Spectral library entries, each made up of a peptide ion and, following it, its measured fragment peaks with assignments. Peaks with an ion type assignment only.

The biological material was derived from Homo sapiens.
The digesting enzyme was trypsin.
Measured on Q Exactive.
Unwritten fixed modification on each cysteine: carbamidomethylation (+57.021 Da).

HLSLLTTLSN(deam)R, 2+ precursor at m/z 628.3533
m=175.119 i=13 (y1)
m=223.155 i=51 (a2)
m=251.150 i=61 (b2)
m=338.180 i=33 (b3)
m=433.255 i=12 (b4-H2O)
m=451.265 i=37 (b4)
m=494.273 i=14 (y9-H2O 2+)
m=591.309 i=17 (y5)
m=619.347 i=36 (p-H2O 2+)
m=692.356 i=80 (y6)
m=805.439 i=112 (y7)
m=918.523 i=107 (y8)
m=987.545 i=90 (y9-H2O)
m=1005.555 i=999 (y9)
m=1100.624 i=38 (y10-H2O)
m=1118.639 i=380 (y10)
Confidence: 90%